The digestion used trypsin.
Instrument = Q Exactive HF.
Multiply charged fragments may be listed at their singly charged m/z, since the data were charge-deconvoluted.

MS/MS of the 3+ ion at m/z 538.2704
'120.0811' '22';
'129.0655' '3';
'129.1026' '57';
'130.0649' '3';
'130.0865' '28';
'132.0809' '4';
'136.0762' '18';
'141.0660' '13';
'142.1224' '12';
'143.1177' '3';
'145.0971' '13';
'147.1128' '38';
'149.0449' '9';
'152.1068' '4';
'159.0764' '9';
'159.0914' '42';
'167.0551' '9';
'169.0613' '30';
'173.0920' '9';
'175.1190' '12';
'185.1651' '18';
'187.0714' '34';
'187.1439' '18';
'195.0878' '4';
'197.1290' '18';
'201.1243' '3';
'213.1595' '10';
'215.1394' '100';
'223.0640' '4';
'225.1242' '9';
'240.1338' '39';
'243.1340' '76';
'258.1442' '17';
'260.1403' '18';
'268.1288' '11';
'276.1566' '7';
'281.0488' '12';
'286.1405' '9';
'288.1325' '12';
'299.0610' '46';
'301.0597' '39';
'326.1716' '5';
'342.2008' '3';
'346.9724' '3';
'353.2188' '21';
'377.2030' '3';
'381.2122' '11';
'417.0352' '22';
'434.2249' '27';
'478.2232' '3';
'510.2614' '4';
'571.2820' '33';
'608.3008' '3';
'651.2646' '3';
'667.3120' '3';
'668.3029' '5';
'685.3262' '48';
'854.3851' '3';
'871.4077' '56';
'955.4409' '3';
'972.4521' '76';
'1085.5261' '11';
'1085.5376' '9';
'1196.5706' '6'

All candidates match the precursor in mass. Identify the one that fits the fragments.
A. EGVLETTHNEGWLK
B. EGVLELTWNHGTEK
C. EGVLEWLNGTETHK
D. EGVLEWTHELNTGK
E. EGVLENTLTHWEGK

(B)
Matched ions (b and y): 4 for A, 11 for B, 4 for C, 4 for D and 4 for E.

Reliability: confident, 99%
Assignments: y1 (147.1128), y2 (276.1566), y3 (377.2030), y4 (434.2249), y5 (571.2820), y6 (685.3262), y7 (871.4077), y8 (972.4521), y9 (1085.5376), b2 (187.0714), b3 (286.1405), y1-H2O (129.1026), y1-NH3 (130.0865), y6-H2O (667.3120), y6-NH3 (668.3029), y7-NH3 (854.3851), y10-H2O (1196.5706), b2-H2O (169.0613), b3-H2O (268.1288), b4-H2O (381.2122), b5-H2O (510.2614), a2 (159.0764), a3 (258.1442), VL-CO internal (185.1651), LT-CO internal (187.1439), HG internal (195.0878), LT-H2O internal (197.1290), VL internal (213.1595), LT internal (215.1394), LE-H2O internal (225.1242), LE internal (243.1340), TW-CO internal (260.1403), TW internal (288.1325), VLE internal (342.2008), immonium W (159.0914)